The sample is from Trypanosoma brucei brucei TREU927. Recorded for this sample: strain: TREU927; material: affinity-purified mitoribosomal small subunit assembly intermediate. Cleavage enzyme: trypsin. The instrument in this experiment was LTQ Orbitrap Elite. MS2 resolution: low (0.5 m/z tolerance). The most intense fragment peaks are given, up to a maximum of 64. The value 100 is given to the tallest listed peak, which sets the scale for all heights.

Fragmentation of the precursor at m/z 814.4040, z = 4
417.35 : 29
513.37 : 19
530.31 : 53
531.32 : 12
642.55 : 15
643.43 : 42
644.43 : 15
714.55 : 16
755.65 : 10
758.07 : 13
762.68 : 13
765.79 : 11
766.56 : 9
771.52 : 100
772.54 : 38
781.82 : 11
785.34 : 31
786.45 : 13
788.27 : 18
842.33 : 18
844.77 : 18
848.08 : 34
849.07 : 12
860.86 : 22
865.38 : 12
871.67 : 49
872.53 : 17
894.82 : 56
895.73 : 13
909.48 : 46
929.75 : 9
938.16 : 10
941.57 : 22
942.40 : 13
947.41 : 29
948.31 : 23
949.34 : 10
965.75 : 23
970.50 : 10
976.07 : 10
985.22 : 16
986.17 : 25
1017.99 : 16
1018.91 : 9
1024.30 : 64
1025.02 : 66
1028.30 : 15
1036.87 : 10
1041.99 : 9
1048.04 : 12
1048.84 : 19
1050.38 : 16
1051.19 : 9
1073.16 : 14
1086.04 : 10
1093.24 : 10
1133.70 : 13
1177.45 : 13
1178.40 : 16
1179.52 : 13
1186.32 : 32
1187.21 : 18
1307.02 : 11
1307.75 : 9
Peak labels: none
Best match: none found
Observed mass: 3253.587 Da